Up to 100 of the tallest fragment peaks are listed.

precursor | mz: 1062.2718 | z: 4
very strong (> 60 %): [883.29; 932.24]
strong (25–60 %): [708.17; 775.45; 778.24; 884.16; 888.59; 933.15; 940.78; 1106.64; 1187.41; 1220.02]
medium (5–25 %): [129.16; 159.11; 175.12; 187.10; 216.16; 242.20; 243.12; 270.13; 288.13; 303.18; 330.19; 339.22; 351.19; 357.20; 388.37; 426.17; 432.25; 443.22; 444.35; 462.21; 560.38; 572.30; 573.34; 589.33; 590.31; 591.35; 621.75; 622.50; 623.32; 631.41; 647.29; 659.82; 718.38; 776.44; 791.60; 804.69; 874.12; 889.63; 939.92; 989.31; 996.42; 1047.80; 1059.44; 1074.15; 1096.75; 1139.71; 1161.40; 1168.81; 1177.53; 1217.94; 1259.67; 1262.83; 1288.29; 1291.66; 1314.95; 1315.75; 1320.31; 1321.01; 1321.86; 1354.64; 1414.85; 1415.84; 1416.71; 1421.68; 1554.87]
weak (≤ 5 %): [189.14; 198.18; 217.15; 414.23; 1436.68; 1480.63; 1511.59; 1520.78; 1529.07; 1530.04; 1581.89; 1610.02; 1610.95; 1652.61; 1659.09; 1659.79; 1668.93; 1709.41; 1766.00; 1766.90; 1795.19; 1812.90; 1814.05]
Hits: {"ADTSSQGALVFLSKDYEIESQNPLAS(+79.97)PTNTLLGSAKEQR": "98%"}
Elemental formula: C179H290N49O68P
Monoisotopic mass: 4245.0478 Da
Matched intensity: 62%
Bonds covered: 24 of 38
From protein: FMR1-interacting protein NUFIP2 (NUFIP2, Q7Z417)
Residues: 604-642
Measured neutral mass: 4245.058 Da
Annotated peaks:
  883.29 y17-H3PO4++ or y16++
  932.24 y17++
  708.17 y13++
  778.24 y15-H3PO4++
  775.45 y7+
  1220.02 y33+++
  1106.64 y29+++ or y30-H3PO4+++
  888.59 y8+
  989.31 y18++
  1096.75 y20++
  1059.44 b11-H2O+
  1259.67 b13-H2O+
  718.38 y6+ or b8+
  1047.80 y20-H3PO4++
  791.60 y14++
  776.44 y7+ 13C
  1161.40 y21++
  303.18 y2+
  1168.81 y22-H3PO4++
  1217.94 y22++
  357.20 b4-H2O+
  1291.66 y35+++
  187.10 b2+
  1414.85 y13+
  889.63 y8+ 13C
  590.31 b6+
  1415.84 y13+ 13C
  288.13 b3+
  560.38 y4+
  631.41 y5+
  432.25 y3+
  647.29 b7+
  572.30 b6-H2O+
  270.13 b3-H2O+
  175.12 y1+
  388.37 y7++
  159.11 a2+
  462.21 b5+
  1554.87 y15-H3PO4+
  414.23 y3-H2O+
  1659.09 y29++
  1529.07 y27++
  1659.79 y30-H3PO4++
  1520.78 b15+
  1610.02 y29-H3PO4++
  1581.89 y14+
  1812.90 b17+
  1766.00 y16+
  1766.90 y16+ 13C
  1814.05 b17+ 13C
  1795.19 b35-H3PO4++

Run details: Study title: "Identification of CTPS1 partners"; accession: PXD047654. The sample under study is from Homo sapiens. The study asks which proteins associate with the CTP synthetase CTPS1. GFP-tagged CTPS1 or GFP alone was stably expressed in CTPS1-knockout HEK293T cells and pulled down with anti-GFP beads for interactor identification by LC-MS/MS, with four independent samples per bait. Experimental condition: strain: HEK293T; material: cells; extract: GFP-Trap immunoprecipitate, on-bead tryptic digest. Proteins were digested with trypsin. These are HCD spectra acquired on Orbitrap Fusion. Expect fragment mass errors of up to 0.5 m/z.